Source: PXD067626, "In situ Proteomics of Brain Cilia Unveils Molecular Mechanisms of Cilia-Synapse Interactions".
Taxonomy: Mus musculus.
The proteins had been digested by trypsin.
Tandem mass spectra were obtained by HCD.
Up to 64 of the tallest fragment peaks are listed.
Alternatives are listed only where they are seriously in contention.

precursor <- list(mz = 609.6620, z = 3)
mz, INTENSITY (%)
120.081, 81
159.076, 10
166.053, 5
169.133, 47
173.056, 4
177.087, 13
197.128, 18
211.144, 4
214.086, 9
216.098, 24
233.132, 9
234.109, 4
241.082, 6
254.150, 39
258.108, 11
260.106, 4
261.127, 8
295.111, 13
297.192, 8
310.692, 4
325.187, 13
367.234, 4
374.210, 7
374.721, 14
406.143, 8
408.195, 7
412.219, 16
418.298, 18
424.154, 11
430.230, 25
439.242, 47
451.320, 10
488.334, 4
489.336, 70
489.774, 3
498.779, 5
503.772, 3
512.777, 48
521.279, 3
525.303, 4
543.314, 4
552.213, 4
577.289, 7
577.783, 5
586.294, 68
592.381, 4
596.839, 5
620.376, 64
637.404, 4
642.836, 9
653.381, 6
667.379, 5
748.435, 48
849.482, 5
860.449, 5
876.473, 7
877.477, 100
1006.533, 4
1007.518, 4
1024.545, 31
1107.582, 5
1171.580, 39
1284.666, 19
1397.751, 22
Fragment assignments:
* 120.081 = imm(F)
* 159.076 = y2-H2O
* 169.133 = internal PV-CO
* 177.087 = y2
* 197.128 = internal PV
* 211.144 = internal LP
* 216.098 = y3-H2O
* 233.132 = internal M[Oxidation]I-CO
* 234.109 = y3
* 254.150 = internal PVG
* 258.108 = internal QE
* 260.106 = internal MQ
* 261.127 = internal M[Oxidation]I
* 295.111 = internal FM[Oxidation]
* 325.187 = internal PVGA
* 367.234 = internal LPVG
* 374.210 = internal M[Oxidation]IL
* 406.143 = internal EFM[Oxidation]-H2O
* 408.195 = internal FM[Oxidation]I
* 412.219 = y5-H2O
* 418.298 = b1
* 424.154 = internal EFM[Oxidation]
* 430.230 = y5
* 489.336 = b2
* 521.279 = internal FM[Oxidation]IL
* 525.303 = y6-H2O
* 543.314 = y6
* 552.213 = internal QEFM[Oxidation]
* 592.381 = a3
* 620.376 = b3
* 748.435 = b4
* 849.482 = a5
* 860.449 = b5-NH3
* 877.477 = b5
* 1006.533 = b6-H2O
* 1007.518 = b6-NH3
* 1024.545 = b6
* 1107.582 = b7-CH4SO
* 1171.580 = b7
* 1284.666 = b8
* 1397.751 = b9
Proposed peptides: {"[TMTpro]-LAMQEFM[Oxidation]ILPVGAS": 0.99}
Mods: a TMTpro tag on the N-terminus and oxidation on M7
Formula: C76[13C]7H136N16[15N]2O23S2
Monoisotopic mass: 1825.9643 Da
Share of listed intensity explained: 74%
Cleavages seen: 11 of 13
Peptide ends: one end was not made by the enzyme